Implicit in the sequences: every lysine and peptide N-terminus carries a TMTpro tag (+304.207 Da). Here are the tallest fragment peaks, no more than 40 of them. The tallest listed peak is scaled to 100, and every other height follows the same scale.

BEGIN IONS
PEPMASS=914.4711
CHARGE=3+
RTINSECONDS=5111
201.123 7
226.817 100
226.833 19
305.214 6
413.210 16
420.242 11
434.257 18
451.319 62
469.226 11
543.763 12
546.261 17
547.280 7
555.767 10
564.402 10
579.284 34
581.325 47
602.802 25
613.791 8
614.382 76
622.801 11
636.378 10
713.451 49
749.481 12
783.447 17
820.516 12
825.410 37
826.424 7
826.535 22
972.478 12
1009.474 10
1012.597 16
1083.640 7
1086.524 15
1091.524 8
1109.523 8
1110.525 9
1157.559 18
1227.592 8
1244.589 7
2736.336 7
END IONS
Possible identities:
- EFPM[Oxidation]FNASIDDAAGEIVYK [65%]
- EFPM[Oxidation]FNASIDDAAGELVYK [35%]
The I/L forms fit the peaks equally well.
Peak identities (top candidate): 614.382 = y2 | 451.319 = y1 | 713.451 = y3 | 581.325 = b2 | 825.410 = b4 | 826.535 = y4 | 434.257 = b1 | 1157.559 = b7 | 1012.597 = y6 | 1086.524 = b6 | 972.478 = b5 | 1244.589 = b8 | 1083.640 = y7 | 201.123 = SI internal | 305.214 = tag ion

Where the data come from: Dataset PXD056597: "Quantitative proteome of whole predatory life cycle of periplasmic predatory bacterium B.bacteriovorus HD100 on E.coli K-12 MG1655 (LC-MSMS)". Species sampled: Bdellovibrio bacteriovorus HD100. Sample conditions: strain: HD100 and K-12 MG1655; material: cell pellet; genotype: wild type; medium: Ca/HEPES buffer. For digestion, trypsin was used. Instrument: Orbitrap Fusion Lumos.